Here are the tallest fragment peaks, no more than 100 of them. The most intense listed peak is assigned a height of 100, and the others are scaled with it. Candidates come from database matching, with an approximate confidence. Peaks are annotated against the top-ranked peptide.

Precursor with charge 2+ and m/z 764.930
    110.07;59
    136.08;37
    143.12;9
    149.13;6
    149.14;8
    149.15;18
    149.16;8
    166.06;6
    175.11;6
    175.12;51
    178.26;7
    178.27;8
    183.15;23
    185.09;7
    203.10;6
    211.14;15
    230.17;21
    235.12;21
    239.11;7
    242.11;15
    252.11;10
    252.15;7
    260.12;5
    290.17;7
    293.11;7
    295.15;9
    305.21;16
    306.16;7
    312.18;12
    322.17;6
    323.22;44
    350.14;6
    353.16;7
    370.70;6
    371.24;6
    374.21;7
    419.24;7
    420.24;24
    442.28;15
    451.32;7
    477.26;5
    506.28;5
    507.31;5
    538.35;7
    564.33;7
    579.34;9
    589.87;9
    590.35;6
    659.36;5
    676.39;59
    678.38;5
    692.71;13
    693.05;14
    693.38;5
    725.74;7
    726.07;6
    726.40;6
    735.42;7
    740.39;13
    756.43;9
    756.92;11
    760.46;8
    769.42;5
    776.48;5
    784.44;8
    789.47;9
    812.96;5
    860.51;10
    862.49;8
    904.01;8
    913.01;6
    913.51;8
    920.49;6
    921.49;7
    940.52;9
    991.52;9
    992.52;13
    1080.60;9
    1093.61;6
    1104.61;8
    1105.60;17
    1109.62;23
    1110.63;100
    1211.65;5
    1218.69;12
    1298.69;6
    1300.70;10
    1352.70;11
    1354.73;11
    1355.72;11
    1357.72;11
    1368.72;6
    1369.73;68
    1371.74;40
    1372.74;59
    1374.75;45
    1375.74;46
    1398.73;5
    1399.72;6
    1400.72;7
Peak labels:
ion	m/z
y1 +R	175.12
y2 +H	312.18
y4 +LI	538.35
y6 +C[+57.0215]A	769.42
y10	1109.62
b1 +[+304.2071]-D	420.24
b2 +G	477.26
b3 +L	590.35
b5 +GL	760.46
b6 +C[+57.0215]	920.49
b7 +A	991.52
b8 +L	1104.61
y2-NH3	295.15
precursor-NH3^2	756.43
Imm-H	110.07
tag ion	305.21
b6 13C	921.49
Possible peptides:
- [+304.2071]-DGLGLC[+57.0215]ALIHR, 0.90
PTMs: a TMTpro tag on the N-terminus and carbamidomethylation on C6; Molecular formula: C60[13C]7H114N18[15N]2O18S; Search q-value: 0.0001; Protein: Alpha-actinin-2 (Actn2, Q9JI91); Measured neutral mass: 1527.845 Da

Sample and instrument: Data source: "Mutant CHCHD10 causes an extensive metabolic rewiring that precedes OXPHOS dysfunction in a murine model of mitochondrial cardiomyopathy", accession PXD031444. Species of origin: Mus musculus. Sample details: material: heart. Protein cleavage by trypsin. Mass spectrometer Orbitrap Fusion Lumos, fragmentation HCD.